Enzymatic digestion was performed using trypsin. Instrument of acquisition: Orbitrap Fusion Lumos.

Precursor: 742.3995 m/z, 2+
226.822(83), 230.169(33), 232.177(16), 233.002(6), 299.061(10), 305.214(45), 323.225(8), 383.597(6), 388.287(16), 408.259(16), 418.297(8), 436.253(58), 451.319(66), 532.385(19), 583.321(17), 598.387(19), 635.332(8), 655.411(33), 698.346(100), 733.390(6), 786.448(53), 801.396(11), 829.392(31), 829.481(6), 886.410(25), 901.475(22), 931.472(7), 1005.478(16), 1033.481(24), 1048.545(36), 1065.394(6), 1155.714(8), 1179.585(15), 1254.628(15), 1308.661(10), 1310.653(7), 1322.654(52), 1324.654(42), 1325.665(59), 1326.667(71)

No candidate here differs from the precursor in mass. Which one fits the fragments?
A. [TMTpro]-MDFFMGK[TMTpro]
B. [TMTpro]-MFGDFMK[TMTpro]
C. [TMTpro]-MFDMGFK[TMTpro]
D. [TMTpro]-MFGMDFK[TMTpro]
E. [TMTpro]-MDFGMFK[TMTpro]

C. Looking at matched b and y ions, we get 6 for A, 6 for B, 12 for C, 8 for D and 8 for E.

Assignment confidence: firm
Peak annotations: 305.214 intact tag, 408.259 a1+, 436.253 b1+, 451.319 y1+, 583.321 b2+, 598.387 y2+, 655.411 y3+, 698.346 b3+, 733.390 p-H2O++, 786.448 y4+, 801.396 a4+, 829.392 b4+, 886.410 b5+, 901.475 y5+, 1005.478 a6+, 1033.481 b6+, 1048.545 y6+